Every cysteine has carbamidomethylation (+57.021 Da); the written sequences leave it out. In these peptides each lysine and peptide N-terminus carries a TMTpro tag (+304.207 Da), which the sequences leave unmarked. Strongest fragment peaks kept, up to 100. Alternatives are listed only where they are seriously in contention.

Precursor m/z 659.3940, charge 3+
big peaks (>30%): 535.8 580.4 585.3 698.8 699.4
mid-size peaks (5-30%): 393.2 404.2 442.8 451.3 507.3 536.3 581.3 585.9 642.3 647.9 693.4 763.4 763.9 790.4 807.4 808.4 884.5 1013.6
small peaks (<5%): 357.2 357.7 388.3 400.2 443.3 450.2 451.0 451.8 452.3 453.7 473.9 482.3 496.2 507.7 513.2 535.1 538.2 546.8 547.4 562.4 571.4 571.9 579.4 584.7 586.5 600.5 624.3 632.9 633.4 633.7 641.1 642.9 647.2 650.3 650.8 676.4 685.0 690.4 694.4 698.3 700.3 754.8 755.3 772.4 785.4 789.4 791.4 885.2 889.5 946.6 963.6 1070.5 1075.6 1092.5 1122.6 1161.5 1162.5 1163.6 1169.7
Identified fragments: 393.2 = b5++, 404.2 = b1+ or y4++, 442.8 = b6++, 451.3 = y1+, 482.3 = y6++, 507.3 = b7++, 535.8 = b8++, 562.4 = y2-H2O+, 580.4 = y2+, 581.3 = y2+ 13C, 585.3 = b9++, 633.4 = b10-H2O++, 642.3 = b10++, 693.4 = y3+, 694.4 = y3+ 13C, 698.8 = b11++, 763.4 = b12++, 785.4 = b5+, 790.4 = y4-NH3+, 791.4 = y4-NH3+ 13C, 807.4 = y4+, 808.4 = y4+ 13C, 884.5 = b6+, 963.6 = y6+, 1013.6 = b7+, 1070.5 = b8+, 1075.6 = y7-NH3+, 1169.7 = b9+
Possible peptides:
#1 VPVNAVEGVNIEK, 0.99
PTMs: only the fixed ones; Precursor error: +0.1 ppm; Share of listed intensity explained: 69%; Bonds covered: 8 of 12; Species: Streptomyces formicae; Precursor neutral mass: 1975.160 Da; Order not fixed by the main ion series: V1-A5

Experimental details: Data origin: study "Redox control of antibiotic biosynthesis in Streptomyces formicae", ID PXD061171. Species of origin: Streptomyces formicae. Sample details: material: whole-cell biomass; medium: SFM agar; time: 5 days growth. Proteins were subjected to digestion with trypsin. Which instrument and fragmentation? Orbitrap Eclipse and CID. Fragment m/z values are accurate only to about 0.5.